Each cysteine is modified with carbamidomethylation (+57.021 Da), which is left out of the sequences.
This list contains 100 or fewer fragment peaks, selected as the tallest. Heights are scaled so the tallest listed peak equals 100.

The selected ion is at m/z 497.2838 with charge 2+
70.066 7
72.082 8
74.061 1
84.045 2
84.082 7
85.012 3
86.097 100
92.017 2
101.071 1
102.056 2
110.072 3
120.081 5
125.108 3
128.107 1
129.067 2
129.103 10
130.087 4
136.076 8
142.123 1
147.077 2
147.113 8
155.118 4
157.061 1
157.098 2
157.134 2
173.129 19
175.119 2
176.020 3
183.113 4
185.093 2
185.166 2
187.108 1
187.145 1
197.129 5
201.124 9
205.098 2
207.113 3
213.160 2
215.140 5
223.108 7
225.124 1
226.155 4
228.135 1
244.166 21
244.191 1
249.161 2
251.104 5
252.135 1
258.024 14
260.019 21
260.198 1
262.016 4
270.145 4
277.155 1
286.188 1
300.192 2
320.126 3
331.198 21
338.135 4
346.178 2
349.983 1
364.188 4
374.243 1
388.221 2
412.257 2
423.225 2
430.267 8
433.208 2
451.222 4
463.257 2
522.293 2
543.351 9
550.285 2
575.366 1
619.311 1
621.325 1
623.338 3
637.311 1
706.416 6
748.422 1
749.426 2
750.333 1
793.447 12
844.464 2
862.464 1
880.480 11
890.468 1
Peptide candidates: {"LSSYLVSPK": "99%"}
Formula: C46H76N10O14 | Theoretical neutral mass: 992.5542 Da | Precursor error: -1.2 ppm | Matched intensity: 72% | Bonds covered: 8 of 8 | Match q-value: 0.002 | Taxon: Gibberella zeae | Precursor neutral mass: 992.553 Da | Peptide ends: one end was not made by the enzyme | Stretches of unproven order: none
Fragment matches:
m/z 147.113: y_1+
m/z 244.166: y_2+
m/z 331.198: y_3+
m/z 430.267: y_4+
m/z 543.351: y_5+
m/z 706.416: y_6+
m/z 793.447: y_7+
m/z 880.480: y_8+
m/z 201.124: b_2+
m/z 451.222: b_4+
m/z 129.103: y_1-H2O+
m/z 130.087: y_1-NH3+
m/z 226.155: y_2-H2O+
m/z 412.257: y_4-H2O+
m/z 388.221: y_7-H2O++
m/z 862.464: y_8-H2O+
m/z 183.113: b_2-H2O+
m/z 270.145: b_3-H2O+
m/z 433.208: b_4-H2O+
m/z 173.129: a_2+
m/z 423.225: a_4+
m/z 157.098: int. SP-CO
m/z 185.093: int. SP
m/z 185.166: int. LV-CO
m/z 187.108: int. VS
m/z 213.160: int. LV
m/z 223.108: int. SY-CO
m/z 249.161: int. YL-CO
m/z 251.104: int. SY
m/z 277.155: int. YL
m/z 300.192: int. LVS
m/z 320.126: int. SSY-H2O
m/z 338.135: int. SSY
m/z 346.178: int. SYL-H2O
m/z 364.188: int. SYL
m/z 463.257: int. SYLV
m/z 70.066: immonium P
m/z 72.082: immonium V
m/z 84.082: immonium K-NH3
m/z 86.097: immonium L/I
m/z 136.076: immonium Y

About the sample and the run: Species: Fusarium graminearum. Sample conditions: extract: stress granule-enriched fraction. The protein sample was treated with trypsin for digestion. Which instrument? Q Exactive.